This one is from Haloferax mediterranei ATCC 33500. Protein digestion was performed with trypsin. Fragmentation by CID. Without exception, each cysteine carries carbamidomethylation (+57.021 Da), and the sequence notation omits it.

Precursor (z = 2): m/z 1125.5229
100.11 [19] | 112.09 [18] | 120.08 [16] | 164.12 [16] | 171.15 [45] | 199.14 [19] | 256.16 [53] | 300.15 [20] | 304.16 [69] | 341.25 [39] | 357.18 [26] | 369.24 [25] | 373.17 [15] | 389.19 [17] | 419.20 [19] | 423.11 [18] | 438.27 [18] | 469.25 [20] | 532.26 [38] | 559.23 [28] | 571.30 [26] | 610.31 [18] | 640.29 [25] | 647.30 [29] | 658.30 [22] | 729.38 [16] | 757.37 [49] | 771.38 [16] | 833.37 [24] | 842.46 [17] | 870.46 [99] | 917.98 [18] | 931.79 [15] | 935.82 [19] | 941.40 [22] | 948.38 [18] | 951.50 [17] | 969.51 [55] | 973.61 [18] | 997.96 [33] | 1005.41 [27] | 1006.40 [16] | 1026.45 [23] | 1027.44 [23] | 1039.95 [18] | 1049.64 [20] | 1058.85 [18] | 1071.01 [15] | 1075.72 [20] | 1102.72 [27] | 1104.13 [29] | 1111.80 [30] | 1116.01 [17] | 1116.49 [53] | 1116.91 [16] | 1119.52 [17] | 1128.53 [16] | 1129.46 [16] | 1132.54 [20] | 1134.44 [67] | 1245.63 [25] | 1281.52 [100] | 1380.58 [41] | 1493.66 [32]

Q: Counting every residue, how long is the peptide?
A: The peptide has 21 residues.

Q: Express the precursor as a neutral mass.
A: Computed: 2249.031 Da. Method: (m/z − 1.00728) × 2.

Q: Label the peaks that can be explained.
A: 304.16 y2 +ER, 532.26 y4 +LD, 647.30 y5 +D, 833.37 y7 +AD, 948.38 y8 +D, 1005.41 y9 +G, 1134.44 y10 +E, 1281.52 y11 +F, 1380.58 y12 +V, 1493.66 y13 +L, 941.40 y17^2+, 997.96 y18^2+ +L, 1026.45 y19^2+ +G, 256.16 b3 +VVG, 369.24 b4 +L, 571.30 b6 +SD, 757.37 b8 +GE, 870.46 b9 +L, 969.51 b10 +V, 1245.63 b12 +FE, 438.27 b5-H2O, 610.31 b7-H2O, 951.50 b10-H2O, 171.15 a2, 341.25 a4, 729.38 a8, 842.46 a9, 112.09 imm R-NH3

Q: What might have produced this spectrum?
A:
1. VVGLSDGELVFEGDADDLDER 0.99

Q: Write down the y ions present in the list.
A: y2, y4, y5, y7, y8, y9, y10, y11, y12, y13, y17, y18 and y19.